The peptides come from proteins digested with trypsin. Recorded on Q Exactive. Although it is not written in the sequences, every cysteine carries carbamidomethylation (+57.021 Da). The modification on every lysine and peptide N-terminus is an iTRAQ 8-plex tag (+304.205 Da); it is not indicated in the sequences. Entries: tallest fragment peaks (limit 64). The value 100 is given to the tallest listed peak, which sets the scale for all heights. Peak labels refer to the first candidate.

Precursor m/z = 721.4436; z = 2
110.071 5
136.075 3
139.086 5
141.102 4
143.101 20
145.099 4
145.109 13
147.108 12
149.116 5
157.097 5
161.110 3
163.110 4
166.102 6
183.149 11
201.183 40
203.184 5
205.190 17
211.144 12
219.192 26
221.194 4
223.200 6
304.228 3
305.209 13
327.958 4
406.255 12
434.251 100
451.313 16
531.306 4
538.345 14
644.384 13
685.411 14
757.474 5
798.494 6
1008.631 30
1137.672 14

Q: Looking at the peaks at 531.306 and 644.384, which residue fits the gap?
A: The difference is 113.078, which corresponds to leucine or isoleucine (L/I), residue mass 113.084.

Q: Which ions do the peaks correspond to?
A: {"183.149": "internal-PI-CO", "211.144": "internal-PI", "305.209": "tag ion", "406.255": "a1", "434.251": "b1", "451.313": "y1", "531.306": "b2", "538.345": "y2", "644.384": "b3", "685.411": "y3", "757.474": "b4", "798.494": "y4", "1008.631": "y6"}

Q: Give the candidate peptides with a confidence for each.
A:
  EPIIFSK, probability 0.99

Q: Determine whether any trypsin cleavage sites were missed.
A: Zero.

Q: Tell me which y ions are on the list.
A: y1, y2, y3, y4 and y6.